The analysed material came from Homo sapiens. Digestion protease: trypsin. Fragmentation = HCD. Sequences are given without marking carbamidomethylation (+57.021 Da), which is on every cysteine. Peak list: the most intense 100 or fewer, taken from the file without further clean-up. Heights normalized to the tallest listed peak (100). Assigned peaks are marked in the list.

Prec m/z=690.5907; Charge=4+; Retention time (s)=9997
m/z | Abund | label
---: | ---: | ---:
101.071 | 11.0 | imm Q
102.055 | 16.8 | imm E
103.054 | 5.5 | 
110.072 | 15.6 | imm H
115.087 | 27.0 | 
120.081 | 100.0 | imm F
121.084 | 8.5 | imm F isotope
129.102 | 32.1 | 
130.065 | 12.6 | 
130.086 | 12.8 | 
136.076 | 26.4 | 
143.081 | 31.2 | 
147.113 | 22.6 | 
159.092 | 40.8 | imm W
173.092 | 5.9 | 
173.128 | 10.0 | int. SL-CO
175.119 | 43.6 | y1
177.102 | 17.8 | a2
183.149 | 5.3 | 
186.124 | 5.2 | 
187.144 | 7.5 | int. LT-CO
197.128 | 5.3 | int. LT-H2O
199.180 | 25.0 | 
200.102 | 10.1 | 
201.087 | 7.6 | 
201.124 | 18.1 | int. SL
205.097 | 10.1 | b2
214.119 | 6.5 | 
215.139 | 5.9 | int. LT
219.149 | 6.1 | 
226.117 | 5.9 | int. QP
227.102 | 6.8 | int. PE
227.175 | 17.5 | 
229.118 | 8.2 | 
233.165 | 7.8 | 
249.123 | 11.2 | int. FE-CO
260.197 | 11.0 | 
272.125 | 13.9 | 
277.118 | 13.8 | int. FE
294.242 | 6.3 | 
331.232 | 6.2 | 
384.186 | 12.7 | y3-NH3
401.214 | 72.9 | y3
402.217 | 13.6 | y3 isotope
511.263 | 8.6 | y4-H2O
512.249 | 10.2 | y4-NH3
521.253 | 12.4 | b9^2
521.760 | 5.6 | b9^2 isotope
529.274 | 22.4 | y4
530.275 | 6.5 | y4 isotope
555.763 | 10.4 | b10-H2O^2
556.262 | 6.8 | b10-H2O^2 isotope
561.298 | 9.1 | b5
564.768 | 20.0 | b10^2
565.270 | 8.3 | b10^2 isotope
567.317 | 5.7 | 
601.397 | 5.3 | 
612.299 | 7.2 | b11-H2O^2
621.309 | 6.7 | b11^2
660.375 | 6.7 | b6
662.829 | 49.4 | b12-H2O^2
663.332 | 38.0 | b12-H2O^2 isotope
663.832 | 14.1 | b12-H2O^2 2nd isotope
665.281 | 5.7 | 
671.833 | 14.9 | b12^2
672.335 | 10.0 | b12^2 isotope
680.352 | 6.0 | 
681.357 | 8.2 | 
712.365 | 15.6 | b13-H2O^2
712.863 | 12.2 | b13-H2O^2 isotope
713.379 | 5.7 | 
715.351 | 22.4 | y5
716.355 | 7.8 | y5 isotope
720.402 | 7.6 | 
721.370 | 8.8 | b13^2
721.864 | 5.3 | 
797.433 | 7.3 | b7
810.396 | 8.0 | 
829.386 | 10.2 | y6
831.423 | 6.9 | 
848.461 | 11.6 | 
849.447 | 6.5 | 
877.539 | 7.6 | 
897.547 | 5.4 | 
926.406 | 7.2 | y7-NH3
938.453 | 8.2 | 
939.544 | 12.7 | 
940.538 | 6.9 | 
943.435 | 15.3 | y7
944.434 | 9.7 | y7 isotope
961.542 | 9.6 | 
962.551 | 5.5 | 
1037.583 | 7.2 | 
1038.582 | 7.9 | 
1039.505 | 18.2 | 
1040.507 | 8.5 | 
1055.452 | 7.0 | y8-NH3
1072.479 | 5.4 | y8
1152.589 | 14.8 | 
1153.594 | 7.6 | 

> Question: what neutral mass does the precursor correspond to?
A neutral mass of 2758.334 Da follows from (m/z − 1.00728) × 4.

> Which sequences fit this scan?
GFIKDVHEDSLTVVFENNWQPER
Confidence: firm

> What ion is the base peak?
Peak m/z 120.081 -> imm F: the immonium ion of phenylalanine.

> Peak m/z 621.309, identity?
Identity of m/z 621.309: b11^2 - the first 11 residues (GFIKDVHEDSL), charge 2+.

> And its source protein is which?
RNA-binding protein FXR1 (FXR1, P51114), residues 18 to 40.

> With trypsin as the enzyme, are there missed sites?
No cut occurred after K4, so the count is 1.